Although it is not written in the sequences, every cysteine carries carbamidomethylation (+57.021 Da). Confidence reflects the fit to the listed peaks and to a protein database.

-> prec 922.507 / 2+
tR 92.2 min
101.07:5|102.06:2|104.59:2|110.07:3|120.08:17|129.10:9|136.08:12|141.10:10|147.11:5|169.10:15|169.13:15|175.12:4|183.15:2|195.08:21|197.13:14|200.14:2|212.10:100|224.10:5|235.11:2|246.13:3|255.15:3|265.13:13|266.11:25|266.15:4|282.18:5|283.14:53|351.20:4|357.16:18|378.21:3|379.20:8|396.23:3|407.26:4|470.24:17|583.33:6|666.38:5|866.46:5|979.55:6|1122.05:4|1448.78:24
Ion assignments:
mz,ion
102.06,E immonium
120.08,F immonium
129.10,y1-H2O
141.10,int. PA-CO
147.11,y1
169.10,int. PA
169.13,int. PV-CO
195.08,b2-NH3
197.13,int. PV
212.10,b2
255.15,a3
265.13,b3-H2O
266.11,b3-NH3
282.18,int. PAL
283.14,b3
357.16,int. PVC
378.21,b4-H2O
379.20,b4-NH3
396.23,b4
407.26,y3
470.24,int. LPVC
583.33,int. PVCIL
666.38,y6
866.46,y8
979.55,y9
1448.78,y13
Best hit: NPALPVCILAEGTTFLK, almost certain
Chemical formula: C84H138N20O24S | Monoisotopic mass: 1842.9914 Da | From protein: Hexokinase (HMPREF9195_01356, A0AA87TEV2) | Protein positions: 387-403 | Neutral mass: 1842.999 Da

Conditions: Sample conditions: organism: Treponema sp. T19; material: cell pellet. The peptides result from digestion with trypsin. Spectra were acquired on Q Exactive.